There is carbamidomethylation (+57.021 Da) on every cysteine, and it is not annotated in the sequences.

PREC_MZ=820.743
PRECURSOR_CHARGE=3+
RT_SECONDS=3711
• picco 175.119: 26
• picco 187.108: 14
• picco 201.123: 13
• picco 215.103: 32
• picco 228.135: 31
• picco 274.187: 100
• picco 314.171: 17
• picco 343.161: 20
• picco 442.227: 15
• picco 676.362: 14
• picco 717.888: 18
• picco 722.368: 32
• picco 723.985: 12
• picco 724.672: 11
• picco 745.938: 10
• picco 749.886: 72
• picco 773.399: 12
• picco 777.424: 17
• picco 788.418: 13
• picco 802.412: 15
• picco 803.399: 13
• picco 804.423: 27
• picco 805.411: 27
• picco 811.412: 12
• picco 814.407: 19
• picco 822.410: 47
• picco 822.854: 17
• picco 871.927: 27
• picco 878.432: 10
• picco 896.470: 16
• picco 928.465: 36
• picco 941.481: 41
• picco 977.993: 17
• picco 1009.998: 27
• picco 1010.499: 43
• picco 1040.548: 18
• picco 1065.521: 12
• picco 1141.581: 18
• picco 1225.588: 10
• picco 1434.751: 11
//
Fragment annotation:
y1 +R: 175.119
y2 +V: 274.187
y6: 676.362
y7 +Q: 804.423
y8 +H: 941.481
y9 +V: 1040.548
y13++: 749.886
y14++ +E: 814.407
y15++ +D: 871.927
y16++ +L: 928.465
y17++ +Y: 1009.998
b2 +VD: 215.103
b3 +V: 314.171
b4 +Q: 442.227
y13-CH4SO++: 717.888
y14-H2O++: 805.411
y16-CH4SO++: 896.470
y17-CH4SO++: 977.993
y18-NH3++: 1065.521
a2: 187.108
internal TV: 201.123
internal VQ: 228.135
internal DVQ: 343.161
y17++ isotope: 1010.499
Peptide call: VDVQYLDEPM[Oxidation]LTVHQTVSDVR - 0.99
Formula: C106H170N28O37S
Calculated mass: 2459.2002 Da
Bonds covered: 13 of 20
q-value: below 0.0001
Source protein: MAM domain-containing glycosylphosphatidylinositol anchor protein 1 (MDGA1, Q8NFP4)
Location: 124-144
Protein's organism: Homo sapiens
Measured neutral mass: 2459.207 Da

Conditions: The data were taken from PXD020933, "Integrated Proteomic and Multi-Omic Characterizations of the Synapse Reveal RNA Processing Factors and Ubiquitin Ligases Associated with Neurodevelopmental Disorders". Species in the dataset: Homo sapiens and Mus musculus. The sample: strain: hiPSC-derived induced neurons; material: induced neurons; time: 3 weeks; extract: postsynaptic density fraction. Proteins were cut into peptides with trypsin. Data were collected with HCD fragmentation on Q Exactive.